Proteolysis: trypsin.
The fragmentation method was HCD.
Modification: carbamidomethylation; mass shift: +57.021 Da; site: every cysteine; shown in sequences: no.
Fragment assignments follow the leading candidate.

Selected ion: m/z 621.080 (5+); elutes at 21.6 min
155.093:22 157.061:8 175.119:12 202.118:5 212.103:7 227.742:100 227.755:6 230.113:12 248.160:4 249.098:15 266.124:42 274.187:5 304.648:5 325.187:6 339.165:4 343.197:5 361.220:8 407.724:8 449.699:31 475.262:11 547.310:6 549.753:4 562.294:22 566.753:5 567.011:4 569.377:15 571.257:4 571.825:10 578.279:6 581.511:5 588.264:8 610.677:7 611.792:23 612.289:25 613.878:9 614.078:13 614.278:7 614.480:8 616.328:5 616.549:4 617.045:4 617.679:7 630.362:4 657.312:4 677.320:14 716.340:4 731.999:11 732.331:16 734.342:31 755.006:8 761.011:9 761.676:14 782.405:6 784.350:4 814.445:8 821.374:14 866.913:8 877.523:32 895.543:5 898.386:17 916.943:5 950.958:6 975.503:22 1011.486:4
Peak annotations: 175.119 -> y(1), 274.187 -> y(2), 339.165 -> y(6) 2+, 361.220 -> y(3), 475.262 -> y(4), 562.294 -> y(5), 578.279 -> b(15) 3+, 617.679 -> precursor-NH3 5+, 677.320 -> y(6), 716.340 -> y(7)-H2O, 731.999 -> b(19) 3+, 732.331 -> b(19) 3+ 13C, 734.342 -> y(7), 761.011 -> b(20) 3+, 821.374 -> y(8), 866.913 -> b(15) 2+, 950.958 -> b(17)-H2O 2+
Suggested sequence: [+42.0106]-ASSPHQQLLHHHSTEVSCDSSGDSNSVR - 90%
Modified residues: acetylation on the N-terminus | Intensity explained: 25% | Bonds covered: 10 of 27 | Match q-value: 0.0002 | Observed mass: 3100.364 Da